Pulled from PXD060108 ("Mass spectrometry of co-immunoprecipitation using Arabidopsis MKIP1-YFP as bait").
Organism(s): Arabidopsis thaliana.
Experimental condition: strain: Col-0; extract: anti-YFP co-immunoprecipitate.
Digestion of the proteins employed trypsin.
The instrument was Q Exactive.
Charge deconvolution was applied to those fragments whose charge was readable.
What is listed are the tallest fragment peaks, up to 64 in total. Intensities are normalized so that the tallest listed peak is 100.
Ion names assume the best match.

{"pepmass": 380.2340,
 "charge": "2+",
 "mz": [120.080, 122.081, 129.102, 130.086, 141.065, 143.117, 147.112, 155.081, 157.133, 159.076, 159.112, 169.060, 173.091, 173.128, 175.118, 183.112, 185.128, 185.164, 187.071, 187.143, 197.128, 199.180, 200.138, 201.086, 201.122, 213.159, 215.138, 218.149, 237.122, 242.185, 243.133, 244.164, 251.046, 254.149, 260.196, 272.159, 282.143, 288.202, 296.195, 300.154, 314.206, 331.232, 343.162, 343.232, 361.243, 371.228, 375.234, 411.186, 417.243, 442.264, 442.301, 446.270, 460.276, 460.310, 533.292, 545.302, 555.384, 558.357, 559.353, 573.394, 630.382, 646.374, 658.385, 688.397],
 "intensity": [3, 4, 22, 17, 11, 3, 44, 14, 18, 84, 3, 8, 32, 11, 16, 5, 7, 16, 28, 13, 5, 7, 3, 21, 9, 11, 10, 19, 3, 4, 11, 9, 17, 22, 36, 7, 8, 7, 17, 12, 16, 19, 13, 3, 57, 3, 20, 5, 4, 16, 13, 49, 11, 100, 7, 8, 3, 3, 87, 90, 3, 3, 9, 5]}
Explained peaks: y1+ +K (147.112), y2+ +L (260.196), y3+ +T (361.243), y4+ +V (460.310), y5+ +I (573.394), b2+ +DA (187.071), b3+ +I (300.154), y1-H2O+ (129.102), y1-NH3+ (130.086), y2-H2O+ (242.185), y3-H2O+ (343.232), y4-H2O+ (442.301), y5-H2O+ (555.384), y6-NH3++ (314.206), b2-H2O+ (169.060), b3-H2O+ (282.143), a2+ (159.076), a3+ (272.159), precursor-H2O++ (371.228), AI-CO internal (157.133), VT-CO internal (173.128), VT-H2O internal (183.112), AI internal (185.128), IV-CO internal (185.164), TL-CO internal (187.143), TL-H2O internal (197.128), VT internal (201.122), IV internal (213.159), TL internal (215.138)
Peptide call: DAIVTLK - highly likely
Modified residues: none
Formula: C34H62N8O11
Monoisotopic mass: 758.4538 Da
Matched intensity: 58%
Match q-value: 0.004
Measured neutral mass: 758.453 Da
Order taken from the database: D1-A2